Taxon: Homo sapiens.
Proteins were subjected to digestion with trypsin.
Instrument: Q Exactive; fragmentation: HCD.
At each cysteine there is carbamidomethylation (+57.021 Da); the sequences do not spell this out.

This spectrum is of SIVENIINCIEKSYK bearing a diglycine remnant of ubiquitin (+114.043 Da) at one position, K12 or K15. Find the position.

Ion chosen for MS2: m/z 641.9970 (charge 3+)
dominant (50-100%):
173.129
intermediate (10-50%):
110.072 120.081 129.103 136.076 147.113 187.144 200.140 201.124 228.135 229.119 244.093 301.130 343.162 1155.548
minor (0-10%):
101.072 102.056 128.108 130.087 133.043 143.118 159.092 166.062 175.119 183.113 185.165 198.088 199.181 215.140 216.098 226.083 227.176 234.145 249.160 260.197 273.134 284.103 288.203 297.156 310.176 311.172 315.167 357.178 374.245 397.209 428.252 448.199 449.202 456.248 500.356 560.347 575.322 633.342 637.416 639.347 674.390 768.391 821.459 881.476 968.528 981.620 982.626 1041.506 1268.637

So it is K12: SIVENIINCIEK[+114.0429]SYK. y1 at 147.113, y2 at 310.176 and y3 at 397.209: consistent with K12, not with K15.

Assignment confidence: probable, 90%
Interpreted peaks: 147.113 [y1 +K] | 310.176 [y2 +Y] | 397.209 [y3 +S] | 639.347 [y4 +K[+114.0429]] | 768.391 [y5 +E] | 881.476 [y6 +I] | 1041.506 [y7 +C] | 1155.548 [y8 +N] | 1268.637 [y9 +I] | 201.124 [b2 +SI] | 129.103 [y1-H2O] | 130.087 [y1-NH3] | 311.172 [y4-H2O^2] | 183.113 [b2-H2O] | 173.129 [a2] | 343.162 [internal VEN] | 357.178 [internal ENI] | 456.248 [internal IVEN] | 102.056 [imm(E)] | 133.043 [imm(C(cam))] | 136.076 [imm(Y)]
Likely co-fragmented peptide: QSVFFVWELK (2+), giving 216.098 [b2] | 260.197 [y2] | 315.167 [b3] | 575.322 [y4] | 674.390 [y5] | 821.459 [y6] | 968.528 [y7]